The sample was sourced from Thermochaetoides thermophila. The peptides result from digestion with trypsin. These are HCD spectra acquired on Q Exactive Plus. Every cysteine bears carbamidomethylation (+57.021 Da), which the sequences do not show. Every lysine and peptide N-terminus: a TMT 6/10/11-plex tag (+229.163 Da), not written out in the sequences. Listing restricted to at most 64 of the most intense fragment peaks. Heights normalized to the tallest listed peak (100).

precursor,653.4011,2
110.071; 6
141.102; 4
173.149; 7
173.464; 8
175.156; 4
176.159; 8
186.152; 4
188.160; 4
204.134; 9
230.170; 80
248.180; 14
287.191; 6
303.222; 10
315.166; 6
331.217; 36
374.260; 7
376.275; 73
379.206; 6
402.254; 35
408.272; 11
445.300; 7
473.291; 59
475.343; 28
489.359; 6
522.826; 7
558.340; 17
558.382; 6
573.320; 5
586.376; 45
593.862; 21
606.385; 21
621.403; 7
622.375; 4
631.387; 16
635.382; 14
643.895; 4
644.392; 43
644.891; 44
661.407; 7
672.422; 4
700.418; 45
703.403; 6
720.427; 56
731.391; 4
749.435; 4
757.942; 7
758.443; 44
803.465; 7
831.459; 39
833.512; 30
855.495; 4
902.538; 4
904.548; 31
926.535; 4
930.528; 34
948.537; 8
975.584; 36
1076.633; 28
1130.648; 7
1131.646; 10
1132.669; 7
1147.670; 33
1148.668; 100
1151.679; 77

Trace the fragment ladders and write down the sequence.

Neutral mass 1304.788 Da (precursor m/z 653.4011, 2+).

Start at 19.018 (water plus a proton) and follow the y series from the C-terminus:
y1 376.275: +357.257 = K(+229.16)
y2 475.343: +99.068 = V
y3 606.385: +131.042 = M
y4 720.427: +114.042 = N
y5 833.512: +113.085 = L/I
y6 904.548: +71.036 = A
y7 975.584: +71.036 = A
Delta (MH+ - last y): 330.21 = T with the terminal +229.16

The b ladder begins at 1.007 (a proton) and is read from the N-terminus:
b1 331.217: +330.210 = T with the terminal +229.16
b2 402.254: +71.037 = A
b3 473.291: +71.037 = A
b4 586.376: +113.085 = L/I
b5 700.418: +114.042 = N
b6 831.459: +131.041 = M
b7 930.528: +99.069 = V
Gap from the last b ion to MH+ - H2O: 357.26 = K(+229.16)

For the matched peptide, TAAINMVK, the calculated mass is 1304.789 Da. The mass differences alone cannot distinguish L from I.

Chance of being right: 0.99
Peak assignments:
m/z 376.275: y1 +K
m/z 475.343: y2 +V
m/z 606.385: y3 +M
m/z 720.427: y4 +N
m/z 833.512: y5 +I
m/z 904.548: y6 +A
m/z 975.584: y7 +A
m/z 331.217: b1 +T
m/z 402.254: b2 +A
m/z 473.291: b3 +A
m/z 586.376: b4 +I
m/z 700.418: b5 +N
m/z 831.459: b6 +M
m/z 930.528: b7 +V
m/z 703.403: y4-NH3
m/z 303.222: a1
m/z 374.260: a2
m/z 445.300: a3
m/z 558.382: a4
m/z 672.422: a5
m/z 803.465: a6
m/z 902.538: a7
m/z 644.392: precursor-H2O²⁺
m/z 644.891: precursor-NH3²⁺
m/z 230.170: intact tag